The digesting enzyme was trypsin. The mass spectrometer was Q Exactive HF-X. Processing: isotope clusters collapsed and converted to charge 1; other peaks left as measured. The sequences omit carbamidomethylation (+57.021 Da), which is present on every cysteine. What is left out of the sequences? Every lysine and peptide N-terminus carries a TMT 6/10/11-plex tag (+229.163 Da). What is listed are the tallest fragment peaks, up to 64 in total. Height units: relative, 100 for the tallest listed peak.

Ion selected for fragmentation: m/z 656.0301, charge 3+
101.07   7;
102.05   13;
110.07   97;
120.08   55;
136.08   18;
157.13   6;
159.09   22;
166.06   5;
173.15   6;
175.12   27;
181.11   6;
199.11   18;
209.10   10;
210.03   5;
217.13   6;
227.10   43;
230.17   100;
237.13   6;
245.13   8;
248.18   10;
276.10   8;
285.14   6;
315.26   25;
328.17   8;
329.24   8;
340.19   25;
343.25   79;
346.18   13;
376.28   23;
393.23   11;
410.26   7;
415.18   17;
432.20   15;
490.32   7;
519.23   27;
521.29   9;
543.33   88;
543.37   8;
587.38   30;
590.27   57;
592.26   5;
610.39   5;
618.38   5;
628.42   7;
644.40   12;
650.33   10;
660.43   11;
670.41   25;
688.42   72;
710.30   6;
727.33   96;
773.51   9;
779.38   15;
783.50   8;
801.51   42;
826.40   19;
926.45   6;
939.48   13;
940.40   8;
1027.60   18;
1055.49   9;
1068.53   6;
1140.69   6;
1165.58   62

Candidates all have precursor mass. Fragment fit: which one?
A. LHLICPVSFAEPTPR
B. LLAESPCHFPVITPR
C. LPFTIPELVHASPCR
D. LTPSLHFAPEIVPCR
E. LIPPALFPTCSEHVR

Final answer: C, LPFTIPELVHASPCR.

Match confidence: 0.99
Matched peaks: E immonium (102.05), H immonium (110.07), F immonium (120.08), y1 (175.12), HA-CO internal (181.11), PE-CO internal (199.11), HA internal (209.10), PF-CO internal (217.13), PE internal (227.10), whole tag (230.17), VH internal (237.13), PF internal (245.13), a1 (315.26), PFT-H2O internal (328.17), IPE internal (340.19), b1 (343.25), PFT internal (346.18), y3-NH3 (415.18), y3 (432.20), y4 (519.23), b3 (587.38), y5 (590.27), a4 (660.43), b4-H2O (670.41), b4 (688.42), y6-NH3 (710.30), y6 (727.33), a5 (773.51), b5-H2O (783.50), b5 (801.51), y7 (826.40), y8 (939.48), b7 (1027.60), y9 (1068.53), b8 (1140.69), y10 (1165.58)